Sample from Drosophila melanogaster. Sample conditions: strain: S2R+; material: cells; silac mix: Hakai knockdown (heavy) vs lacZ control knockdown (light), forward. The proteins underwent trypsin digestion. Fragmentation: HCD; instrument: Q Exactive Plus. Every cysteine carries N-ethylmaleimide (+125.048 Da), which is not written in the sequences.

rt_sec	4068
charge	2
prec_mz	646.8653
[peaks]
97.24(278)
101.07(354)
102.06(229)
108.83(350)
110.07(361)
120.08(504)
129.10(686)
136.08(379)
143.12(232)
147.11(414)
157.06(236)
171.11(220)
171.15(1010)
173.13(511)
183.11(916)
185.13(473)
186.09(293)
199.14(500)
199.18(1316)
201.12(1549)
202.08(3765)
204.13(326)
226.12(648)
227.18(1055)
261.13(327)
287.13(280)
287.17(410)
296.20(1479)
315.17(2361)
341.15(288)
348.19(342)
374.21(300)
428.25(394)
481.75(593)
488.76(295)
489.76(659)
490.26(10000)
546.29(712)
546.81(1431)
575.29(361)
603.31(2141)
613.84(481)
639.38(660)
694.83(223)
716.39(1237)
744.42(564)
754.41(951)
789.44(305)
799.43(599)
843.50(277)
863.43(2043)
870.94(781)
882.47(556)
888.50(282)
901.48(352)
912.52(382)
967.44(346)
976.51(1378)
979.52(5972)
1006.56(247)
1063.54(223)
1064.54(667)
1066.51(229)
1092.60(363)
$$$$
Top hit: VTIPQDGQGVIR(+10) (prob. 0.99)
Modifications: a heavy SILAC label on R12; Organism: Drosophila melanogaster; Residues whose order the peaks leave open: V1-T2, G7-I11
Marked peaks: imm(Q) 101.07, a2 173.13, b2-H2O 183.11, y1 185.13, internal GQ 186.09, b2 201.12, internal PQ 226.12, b3-H2O 296.20, internal PQD 341.15, y9-NH3 2+ 481.75, y9 2+ 490.26, y10 2+ 546.81, y6 639.38, y7 754.41, y8 882.47, y9 979.52, y10 1092.60